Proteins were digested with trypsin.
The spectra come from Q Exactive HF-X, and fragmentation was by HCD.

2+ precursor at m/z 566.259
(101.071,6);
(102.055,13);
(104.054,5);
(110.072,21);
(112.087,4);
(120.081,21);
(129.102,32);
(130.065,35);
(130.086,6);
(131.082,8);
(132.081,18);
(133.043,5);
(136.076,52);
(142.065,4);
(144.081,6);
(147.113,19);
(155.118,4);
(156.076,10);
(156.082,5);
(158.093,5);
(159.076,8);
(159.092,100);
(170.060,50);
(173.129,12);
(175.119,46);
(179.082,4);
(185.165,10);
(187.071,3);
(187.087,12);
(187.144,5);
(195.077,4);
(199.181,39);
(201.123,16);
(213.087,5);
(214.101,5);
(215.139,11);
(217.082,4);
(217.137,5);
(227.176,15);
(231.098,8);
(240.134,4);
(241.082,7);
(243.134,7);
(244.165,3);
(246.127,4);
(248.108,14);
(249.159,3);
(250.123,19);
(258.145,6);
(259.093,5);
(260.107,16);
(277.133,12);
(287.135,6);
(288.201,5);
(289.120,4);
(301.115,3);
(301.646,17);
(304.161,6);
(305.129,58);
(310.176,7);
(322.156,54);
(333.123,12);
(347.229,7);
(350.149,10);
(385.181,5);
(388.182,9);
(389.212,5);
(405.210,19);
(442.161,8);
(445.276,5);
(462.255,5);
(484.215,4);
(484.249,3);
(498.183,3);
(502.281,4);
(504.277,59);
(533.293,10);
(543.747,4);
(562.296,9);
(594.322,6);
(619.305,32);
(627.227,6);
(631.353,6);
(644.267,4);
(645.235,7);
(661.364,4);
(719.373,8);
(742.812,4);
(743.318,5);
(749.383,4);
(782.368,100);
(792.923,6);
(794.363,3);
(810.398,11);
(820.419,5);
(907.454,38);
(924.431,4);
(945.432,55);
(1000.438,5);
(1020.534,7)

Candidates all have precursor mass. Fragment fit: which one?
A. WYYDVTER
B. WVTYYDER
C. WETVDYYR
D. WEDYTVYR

A

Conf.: 0.99
Identified fragments:
| m/z | ion |
|---|---|
| 782.37 | y6+ |
| 159.09 | Imm-W |
| 504.28 | y4+ |
| 945.43 | y7+ |
| 322.16 | a2+ |
| 136.08 | Imm-Y |
| 175.12 | y1+ |
| 619.31 | y5+ |
| 405.21 | y3+ |
| 301.65 | y5-NH3++ |
| 201.12 | int VT |
| 102.06 | Imm-E |
| 173.13 | int VT-CO |
| 350.15 | b2+ |
| 388.18 | y3-NH3+ |
| 231.10 | int TE |
| 442.16 | int YYD |
| 287.14 | y2-NH3+ |
| 304.16 | y2+ |
| 213.09 | int TE-H2O |
| 158.09 | y1-NH3+ |
| 112.09 | Imm-R-NH3 |